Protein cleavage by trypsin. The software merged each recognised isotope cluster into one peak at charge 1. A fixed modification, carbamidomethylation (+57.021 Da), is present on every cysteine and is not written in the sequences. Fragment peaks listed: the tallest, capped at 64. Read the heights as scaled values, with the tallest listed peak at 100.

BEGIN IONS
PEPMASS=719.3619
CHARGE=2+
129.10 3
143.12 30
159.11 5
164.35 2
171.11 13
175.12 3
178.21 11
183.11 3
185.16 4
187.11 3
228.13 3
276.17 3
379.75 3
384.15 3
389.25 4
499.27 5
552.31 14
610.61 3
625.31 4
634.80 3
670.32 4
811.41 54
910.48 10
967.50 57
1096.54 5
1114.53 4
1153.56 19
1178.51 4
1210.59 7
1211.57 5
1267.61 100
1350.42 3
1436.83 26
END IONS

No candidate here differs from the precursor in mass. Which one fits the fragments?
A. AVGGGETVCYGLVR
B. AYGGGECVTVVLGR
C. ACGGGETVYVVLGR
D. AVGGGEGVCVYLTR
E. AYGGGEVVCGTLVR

The answer is D, AVGGGEGVCVYLTR. Matching the b and y ions to the spectrum gives 8 for A, 1 for B, 1 for C, 13 for D and 1 for E.

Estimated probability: 0.99
Identified fragments:
a2 143.12
b2 171.11
y1 175.12
b3 228.13
y2 276.17
y3 389.25
y4 552.31
y6 811.41
y7 910.48
y8 967.50
y9 1096.54
y10 1153.56
y11 1210.59
y12 1267.61